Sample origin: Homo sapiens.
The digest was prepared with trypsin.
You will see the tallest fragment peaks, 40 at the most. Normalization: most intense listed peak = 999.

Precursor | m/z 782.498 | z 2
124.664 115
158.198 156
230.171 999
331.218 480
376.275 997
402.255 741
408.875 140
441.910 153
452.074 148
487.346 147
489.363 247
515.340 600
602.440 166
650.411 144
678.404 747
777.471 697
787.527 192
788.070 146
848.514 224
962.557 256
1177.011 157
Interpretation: [+229.1629]-TALYVANLIK[+229.1629]
P(correct): 99%
Modified residues: a TMT 6/10/11-plex tag on the N-terminus and a TMT 6/10/11-plex tag on K10
Intensity explained: 87%
Cleavages seen: 9 of 9
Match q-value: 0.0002
Protein: Aldehyde dehydrogenase, mitochondrial (ALDH2, P05091)
Taxon: Homo sapiens
Specificity: one end was not made by the enzyme
Residues whose order the peaks leave open: none
Ion assignments: 230.17 -> cleaved tag, 331.22 -> b1, 376.28 -> y1, 402.26 -> b2, 487.35 -> a3, 489.36 -> y2, 515.34 -> b3, 602.44 -> y3, 650.41 -> a4, 678.40 -> b4, 777.47 -> b5, 787.53 -> y5, 848.51 -> b6, 962.56 -> b7